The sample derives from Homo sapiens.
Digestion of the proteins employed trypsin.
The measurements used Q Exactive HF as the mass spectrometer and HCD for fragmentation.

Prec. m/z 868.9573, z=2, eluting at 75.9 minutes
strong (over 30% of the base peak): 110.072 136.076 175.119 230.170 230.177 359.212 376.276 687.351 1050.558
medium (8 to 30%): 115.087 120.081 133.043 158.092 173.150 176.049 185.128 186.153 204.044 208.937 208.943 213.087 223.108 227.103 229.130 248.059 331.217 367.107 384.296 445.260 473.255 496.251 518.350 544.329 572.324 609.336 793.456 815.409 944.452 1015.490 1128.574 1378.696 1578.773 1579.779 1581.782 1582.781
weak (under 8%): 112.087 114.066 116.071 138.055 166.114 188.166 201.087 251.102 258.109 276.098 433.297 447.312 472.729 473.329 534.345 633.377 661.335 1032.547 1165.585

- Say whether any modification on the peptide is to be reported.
  Reportable modification: yes; a TMT 6/10/11-plex tag on the N-terminus.

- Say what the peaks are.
  y1 +R 175.119, y4 +SYA 496.251, y5 +L 609.336, y7 +AL 793.456, y9 +QE 1050.558, y10 +D 1165.585, y12 +NV 1378.696, b1 +(tmt)-E 359.212, b2 +N 473.255, b3 +V 572.324, b4 +D 687.351, b5 +Q 815.409, b6 +E 944.452, b7 +A 1015.490, b8 +L 1128.574, y1-NH3 158.092, y2-NH3 229.130, y9-H2O 1032.547, a1 331.217, a2 445.260, a3 544.329, int(AL) 185.128, int(EA) 201.087, int(SY-CO) 223.108, int(SY) 251.102, int(QE) 258.109, immonium R-NH3 112.087, immonium Y 136.076, whole tag 230.170

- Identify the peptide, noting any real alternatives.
  * (tmt)-ENVDQEALLSYAR (0.99)

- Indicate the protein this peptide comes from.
  [F-actin]-monooxygenase MICAL3 (MICAL3, Q7RTP6), residues 328 to 340.